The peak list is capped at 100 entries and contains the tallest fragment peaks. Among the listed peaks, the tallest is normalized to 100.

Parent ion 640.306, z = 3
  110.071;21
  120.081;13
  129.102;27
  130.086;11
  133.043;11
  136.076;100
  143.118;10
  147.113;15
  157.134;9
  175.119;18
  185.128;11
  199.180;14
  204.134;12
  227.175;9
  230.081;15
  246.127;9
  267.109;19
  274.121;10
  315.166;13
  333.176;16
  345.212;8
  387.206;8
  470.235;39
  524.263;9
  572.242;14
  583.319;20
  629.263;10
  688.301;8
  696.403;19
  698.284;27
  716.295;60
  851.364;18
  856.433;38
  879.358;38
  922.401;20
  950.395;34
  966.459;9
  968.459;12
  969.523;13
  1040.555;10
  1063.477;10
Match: ARDNN(+0.98)GSYALC(+57.02)LLHEGK (fairly confident) or ARDN(+0.98)NGSYALC(+57.02)LLHEGK (doubtful)
Too few site-determining ions to place the modification firmly.
Formula: C80H127N25O28S | Theoretical neutral mass: 1917.9003 Da | Matched intensity: 89% | From protein: Tyrosine-protein kinase SYK (SYK, P43405) | Precursor neutral mass: 1917.896 Da
Fragment assignments (first sequence):
147.113,y1 +K
204.134,y2 +G
333.176,y3 +E
470.235,y4 +H
583.319,y5 +L
696.403,y6 +L
856.433,y7 +C(+57.02)
969.523,y8 +L
1040.555,y9 +A
572.242,b5
629.263,b6 +G
716.295,b7 +S
879.358,b8 +Y
950.395,b9 +A
1063.477,b10 +L
129.102,y1-18
130.086,y1-17
315.166,y3-18
698.284,b7-18
688.301,a7
851.364,a8
922.401,a9
157.134,internal AL-28
185.128,internal AL
199.180,internal LL-28
227.175,internal LL
246.127,internal LC(+57.02)-28
267.109,internal HE
274.121,internal LC(+57.02)
387.206,internal LC(+57.02)L
524.263,internal C(+57.02)LLH
110.071,immonium H
133.043,immonium C(cam)
136.076,immonium Y

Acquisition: This sample is of Homo sapiens origin. Recorded for this sample: clinical group: histologically normal; time: adult; material: B cells; extract: SDS-PAGE gel protein fractionation; method: gel fractionation, LTQ Orbitrap Elite; fraction: 10. Cleaved with trypsin. Dissociation method: HCD.